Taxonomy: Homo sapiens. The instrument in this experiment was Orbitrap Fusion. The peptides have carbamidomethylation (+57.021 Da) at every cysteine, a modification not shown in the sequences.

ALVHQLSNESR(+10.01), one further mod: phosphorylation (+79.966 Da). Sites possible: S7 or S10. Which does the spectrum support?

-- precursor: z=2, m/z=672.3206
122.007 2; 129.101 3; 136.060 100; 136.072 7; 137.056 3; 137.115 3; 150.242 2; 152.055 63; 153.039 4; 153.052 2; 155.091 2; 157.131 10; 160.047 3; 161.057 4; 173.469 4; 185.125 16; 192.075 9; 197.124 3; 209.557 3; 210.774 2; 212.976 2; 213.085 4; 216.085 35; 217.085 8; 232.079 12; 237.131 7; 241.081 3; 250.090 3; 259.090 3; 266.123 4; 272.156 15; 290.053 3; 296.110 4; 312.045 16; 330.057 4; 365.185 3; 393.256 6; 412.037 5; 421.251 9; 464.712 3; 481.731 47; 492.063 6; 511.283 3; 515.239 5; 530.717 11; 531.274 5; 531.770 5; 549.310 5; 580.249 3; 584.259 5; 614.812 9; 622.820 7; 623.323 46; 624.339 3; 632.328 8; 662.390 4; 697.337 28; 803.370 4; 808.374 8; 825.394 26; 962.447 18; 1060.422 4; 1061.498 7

Judged by y(2) at 272.156 and y(4) at 515.239, the fit is to S7 and not to S10. Modified at S7: ALVHQLS(+79.97)NESR(+10.01).

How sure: very high, 99%
Ion assignments: 272.156 [y(2)] | 515.239 [y(4)] | 1060.422 [y(8)] | 530.717 [y(8)^2] | 185.125 [b(2)] | 421.251 [b(4)] | 549.310 [b(5)] | 662.390 [b(6)] | 580.249 [b(10)^2] | 584.259 [y(5)-H3PO4] | 697.337 [y(6)-H3PO4] | 825.394 [y(7)-H3PO4] | 962.447 [y(8)-H3PO4] | 481.731 [y(8)-H3PO4^2] | 531.274 [b(10)-H3PO4^2] | 157.131 [a(2)] | 393.256 [a(4)] | 623.323 [parent-H3PO4^2] | 365.185 [internal VHQ] | 531.770 [b(10)-H3PO4^2+i]